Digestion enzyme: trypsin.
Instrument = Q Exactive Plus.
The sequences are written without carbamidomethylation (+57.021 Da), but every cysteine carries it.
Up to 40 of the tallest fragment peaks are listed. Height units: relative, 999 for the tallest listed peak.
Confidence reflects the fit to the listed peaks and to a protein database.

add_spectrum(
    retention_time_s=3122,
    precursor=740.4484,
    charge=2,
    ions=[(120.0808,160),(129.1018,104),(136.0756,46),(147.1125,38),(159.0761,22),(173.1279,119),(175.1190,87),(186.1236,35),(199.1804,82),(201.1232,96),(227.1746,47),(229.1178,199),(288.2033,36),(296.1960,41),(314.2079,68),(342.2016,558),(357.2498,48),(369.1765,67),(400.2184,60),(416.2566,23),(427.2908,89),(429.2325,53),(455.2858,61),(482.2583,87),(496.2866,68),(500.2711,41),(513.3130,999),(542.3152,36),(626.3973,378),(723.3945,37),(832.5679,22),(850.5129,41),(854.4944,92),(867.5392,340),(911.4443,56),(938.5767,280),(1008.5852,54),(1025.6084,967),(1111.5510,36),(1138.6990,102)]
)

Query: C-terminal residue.
Arginine (R).

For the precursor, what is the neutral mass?
Mass (neutral) 1478.882 Da, computed as (m/z − 1.00728) × 2.

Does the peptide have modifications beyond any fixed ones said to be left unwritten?
Modifications to report: none.

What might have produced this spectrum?
LDLISAQLLPQIR [0.99]

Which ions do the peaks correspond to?
y4 = 513.3130; y9 = 1025.6084; b3 = 342.2016; y5 = 626.3973; y7 = 867.5392; y8 = 938.5767; b2 = 229.1178; y10 = 1138.6990; a2 = 201.1232; b8 = 854.4944; a4 = 427.2908; y1 = 175.1190; internal LI-28 = 199.1804; y4-17 = 496.2866; a3 = 314.2079; b4 = 455.2858; internal ISAQ = 400.2184; y9-17 = 1008.5852; internal DLIS = 429.2325; internal LI = 227.1746; y7-17 = 850.5129; b5 = 542.3152; y2 = 288.2033; y3 = 416.2566; internal SA = 159.0761

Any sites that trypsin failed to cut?
There are none.

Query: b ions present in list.
b2, b3, b4, b5 and b8.

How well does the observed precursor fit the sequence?
By calculation the m/z is 740.4483, which means an error of +0.1 ppm.